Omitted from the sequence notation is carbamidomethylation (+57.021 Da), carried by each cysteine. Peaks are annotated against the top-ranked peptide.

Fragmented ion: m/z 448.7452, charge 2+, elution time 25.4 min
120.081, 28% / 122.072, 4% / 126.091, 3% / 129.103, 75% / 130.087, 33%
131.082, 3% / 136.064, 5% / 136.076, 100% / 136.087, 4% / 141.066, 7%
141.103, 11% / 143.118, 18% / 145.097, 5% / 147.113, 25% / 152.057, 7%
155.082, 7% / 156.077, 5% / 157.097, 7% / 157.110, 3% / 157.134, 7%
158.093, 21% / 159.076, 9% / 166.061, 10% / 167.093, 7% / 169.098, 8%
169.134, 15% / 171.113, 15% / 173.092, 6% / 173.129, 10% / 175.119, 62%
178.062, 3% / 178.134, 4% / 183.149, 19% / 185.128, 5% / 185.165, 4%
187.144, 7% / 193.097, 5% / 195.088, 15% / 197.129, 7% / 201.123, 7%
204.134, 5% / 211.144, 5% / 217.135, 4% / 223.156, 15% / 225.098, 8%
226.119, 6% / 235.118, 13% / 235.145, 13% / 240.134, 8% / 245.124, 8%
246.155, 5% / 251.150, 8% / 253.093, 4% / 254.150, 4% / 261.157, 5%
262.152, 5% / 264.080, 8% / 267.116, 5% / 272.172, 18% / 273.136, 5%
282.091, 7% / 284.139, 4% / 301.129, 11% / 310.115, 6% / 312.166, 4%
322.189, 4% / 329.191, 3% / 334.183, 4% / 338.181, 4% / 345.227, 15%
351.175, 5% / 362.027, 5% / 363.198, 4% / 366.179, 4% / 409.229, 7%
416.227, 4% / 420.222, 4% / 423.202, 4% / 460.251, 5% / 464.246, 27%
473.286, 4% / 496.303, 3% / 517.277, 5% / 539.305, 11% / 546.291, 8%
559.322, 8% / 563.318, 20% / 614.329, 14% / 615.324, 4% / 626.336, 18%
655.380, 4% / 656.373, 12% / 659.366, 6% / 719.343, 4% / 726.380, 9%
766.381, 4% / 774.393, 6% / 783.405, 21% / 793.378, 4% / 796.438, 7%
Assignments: 175.119 -> y_1 +R; 262.152 -> y_2 +S; 363.198 -> y_3 +T; 464.246 -> y_4 +T; 563.318 -> y_5 +V; 726.380 -> y_6 +Y; 783.405 -> y_7 +G; 171.113 -> b_2 +LG; 157.110 -> y_1-H2O; 158.093 -> y_1-NH3; 245.124 -> y_2-NH3; 546.291 -> y_5-NH3; 766.381 -> y_7-NH3; 143.118 -> a_2; 136.076 -> Y immonium
Sequences that fit:
  LGYVTTSR (prob. 0.99)
Formula: C39H65N11O13 | Bonds covered: 7 of 7 | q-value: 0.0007 | Species: Proteus mirabilis | Specificity: one end was not made by the enzyme

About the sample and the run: Species in the dataset: Candida albicans and Proteus mirabilis HI4320. Pellets were bead-beaten in SDS lysis buffer; supernatants were concentrated on C4 SPE. Proteins were reduced, alkylated, acetone-precipitated and digested with trypsin/LysC. Nano-LC on a 50 cm C18 column, positive ESI, Q Exactive HF data-dependent Top15 HCD, label-free. Sample details: strain: HI4320; medium: KBM cell culture medium; treatment: none (unconditioned medium); time: 5 h. The peptides result from digestion with trypsin. These spectra were measured on Q Exactive HF.